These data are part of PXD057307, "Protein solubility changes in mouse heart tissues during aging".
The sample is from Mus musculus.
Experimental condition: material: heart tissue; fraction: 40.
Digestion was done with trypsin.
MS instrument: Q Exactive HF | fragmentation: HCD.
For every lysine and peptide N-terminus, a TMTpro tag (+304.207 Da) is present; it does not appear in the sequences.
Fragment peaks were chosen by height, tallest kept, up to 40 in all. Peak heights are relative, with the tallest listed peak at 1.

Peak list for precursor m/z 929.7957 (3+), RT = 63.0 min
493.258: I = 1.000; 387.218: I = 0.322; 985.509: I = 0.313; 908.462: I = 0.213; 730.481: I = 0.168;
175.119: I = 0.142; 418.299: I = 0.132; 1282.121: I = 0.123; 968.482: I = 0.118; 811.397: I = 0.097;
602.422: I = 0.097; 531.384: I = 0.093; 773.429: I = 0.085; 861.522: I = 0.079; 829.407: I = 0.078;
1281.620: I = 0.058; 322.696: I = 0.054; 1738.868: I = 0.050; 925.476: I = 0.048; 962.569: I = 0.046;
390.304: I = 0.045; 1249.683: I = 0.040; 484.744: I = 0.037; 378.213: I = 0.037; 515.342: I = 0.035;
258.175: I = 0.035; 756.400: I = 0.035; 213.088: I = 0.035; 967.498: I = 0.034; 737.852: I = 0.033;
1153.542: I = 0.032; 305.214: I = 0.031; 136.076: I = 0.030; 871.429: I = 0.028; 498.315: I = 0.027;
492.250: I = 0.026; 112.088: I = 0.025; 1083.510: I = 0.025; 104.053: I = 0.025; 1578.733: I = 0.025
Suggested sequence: ILAQMTGTEYM[Oxidation]QDPDEEALRR - very strong, 99%
Molecular formula: C111[13C]7H192N30[15N]2O41S2; Calculated mass: 2786.3540 Da; Matched intensity: 87%; Cleavages seen: 12 of 20; Protein: LIM domain-binding protein 3 (Ldb3, Q9JKS4); Taxon: Mus musculus; Order not fixed by the main ion series: G7-E9, Y10-D13, P14-D15, A18-R20
Assigned peaks:
493.258: I = 1.000 y8(2+); 387.218: I = 0.322 y6(2+); 985.509: I = 0.313 y8; 908.462: I = 0.213 p-CH4SO(3+); 730.481: I = 0.168 b4;
175.119: I = 0.142 y1; 418.299: I = 0.132 b1; 1282.121: I = 0.123 unknown; 968.482: I = 0.118 y8-NH3; 811.397: I = 0.097 unknown;
602.422: I = 0.097 b3; 531.384: I = 0.093 b2; 773.429: I = 0.085 y6; 861.522: I = 0.079 b5; 829.407: I = 0.078 unknown;
1281.620: I = 0.058 unknown; 322.696: I = 0.054 y5(2+); 1738.868: I = 0.050 b13-CH4SO; 925.476: I = 0.048 unknown; 962.569: I = 0.046 b6;
390.304: I = 0.045 a1; 1249.683: I = 0.040 b9; 484.744: I = 0.037 y8-NH3(2+); 378.213: I = 0.037 y6-H2O(2+); 515.342: I = 0.035 y4;
258.175: I = 0.035 y4(2+); 756.400: I = 0.035 y6-NH3; 213.088: I = 0.035 internal-DP; 967.498: I = 0.034 y8-H2O; 737.852: I = 0.033 unknown;
1153.542: I = 0.032 unknown; 305.214: I = 0.031 cleaved tag; 136.076: I = 0.030 Y immonium; 871.429: I = 0.028 y7-NH3; 498.315: I = 0.027 y4-NH3;
492.250: I = 0.026 unknown; 112.088: I = 0.025 R-NH3 immonium; 1083.510: I = 0.025 y9-NH3; 104.053: I = 0.025 M immonium; 1578.733: I = 0.025 unknown